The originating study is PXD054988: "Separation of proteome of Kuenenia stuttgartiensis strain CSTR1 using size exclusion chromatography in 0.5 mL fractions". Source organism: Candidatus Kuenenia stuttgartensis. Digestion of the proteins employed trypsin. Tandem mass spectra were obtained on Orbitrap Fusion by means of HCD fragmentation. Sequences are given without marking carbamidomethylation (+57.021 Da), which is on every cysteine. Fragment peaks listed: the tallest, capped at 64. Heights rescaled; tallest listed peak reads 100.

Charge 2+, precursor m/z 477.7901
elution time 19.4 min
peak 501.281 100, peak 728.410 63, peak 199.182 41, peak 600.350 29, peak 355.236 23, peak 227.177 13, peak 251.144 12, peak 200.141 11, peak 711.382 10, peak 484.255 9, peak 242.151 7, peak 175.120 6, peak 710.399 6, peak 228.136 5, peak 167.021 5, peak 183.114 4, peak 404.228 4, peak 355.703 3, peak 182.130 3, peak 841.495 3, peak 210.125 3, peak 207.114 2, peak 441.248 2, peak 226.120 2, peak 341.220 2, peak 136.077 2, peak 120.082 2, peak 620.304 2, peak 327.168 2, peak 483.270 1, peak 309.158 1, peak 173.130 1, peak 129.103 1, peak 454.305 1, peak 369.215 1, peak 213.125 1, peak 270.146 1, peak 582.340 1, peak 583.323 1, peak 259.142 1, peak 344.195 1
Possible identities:
#1 LIQVPGATR (0.99)
Chemical formula: C42H75N13O12
Monoisotopic mass: 953.5658 Da
Mass error: -0.2 ppm
Explained intensity: 91%
Peptide ends: one end was not made by the enzyme
Order taken from the database: G6-T8
Assignments: y1 (175.120); y4 (404.228); y5 (501.281); y5 2+ (251.144); y6 (600.350); y7 (728.410); y8 (841.495); b2 (227.177); b3 (355.236); b4 (454.305); y2-NH3 (259.142); y5-H2O (483.270); y5-NH3 (484.255); y6-H2O (582.340); y6-NH3 (583.323); y7-H2O (710.399); y7-NH3 (711.382); y7-H2O 2+ (355.703); a2 (199.182); internal QV-CO (200.141); internal PGA (226.120); internal QV (228.136); internal IQ (242.151); internal PGAT (327.168); internal IQV (341.220)